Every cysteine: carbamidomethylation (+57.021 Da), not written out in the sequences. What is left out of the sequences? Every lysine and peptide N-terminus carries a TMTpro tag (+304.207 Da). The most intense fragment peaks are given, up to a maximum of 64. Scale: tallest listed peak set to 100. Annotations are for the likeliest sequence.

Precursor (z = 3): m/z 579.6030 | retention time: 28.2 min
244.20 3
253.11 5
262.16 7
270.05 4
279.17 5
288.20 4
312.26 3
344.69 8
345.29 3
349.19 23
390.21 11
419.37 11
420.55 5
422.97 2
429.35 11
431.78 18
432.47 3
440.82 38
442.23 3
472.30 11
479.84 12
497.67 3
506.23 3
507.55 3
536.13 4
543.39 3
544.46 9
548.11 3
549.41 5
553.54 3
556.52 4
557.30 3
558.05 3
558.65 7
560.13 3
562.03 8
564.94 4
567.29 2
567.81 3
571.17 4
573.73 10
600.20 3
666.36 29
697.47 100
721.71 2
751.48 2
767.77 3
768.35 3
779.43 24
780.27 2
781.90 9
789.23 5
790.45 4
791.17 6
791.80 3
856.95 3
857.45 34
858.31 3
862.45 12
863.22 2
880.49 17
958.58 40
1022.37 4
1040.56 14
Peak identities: y2 312.26, y3 472.30, y5 697.47, y5^2 349.19, y6 857.45, y6^2 429.35, y7 958.58, y7^2 479.84, b1 419.37, b3 666.36, b4 779.43, b5 880.49, b5^2 440.82, b6 1040.56, b10^2 781.90, b5-H2O 862.45, b5-H2O^2 431.78, precursor-H2O^3 573.73, b4 isotope 780.27, y6 isotope 858.31
Shortlist: {"NSCITCPQCHR": 0.99}
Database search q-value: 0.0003
Order not fixed by the main ion series: S2-C3, P7-Q8

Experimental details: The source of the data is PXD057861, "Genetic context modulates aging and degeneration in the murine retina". Sample origin: Mus musculus. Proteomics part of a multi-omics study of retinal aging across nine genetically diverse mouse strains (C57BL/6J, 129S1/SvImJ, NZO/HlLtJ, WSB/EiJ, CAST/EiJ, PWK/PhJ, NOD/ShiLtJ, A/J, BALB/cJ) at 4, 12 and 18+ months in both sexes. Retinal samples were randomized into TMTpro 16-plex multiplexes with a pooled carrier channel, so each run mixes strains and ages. Sample details: material: retina; mixed conditions: nine mouse strains at 4, 12 and 18 months, both sexes, plus pooled carrier channel. Protease used: trypsin. Instrument = Orbitrap Eclipse; fragmentation = CID. Fragment tolerance: 0.5 m/z.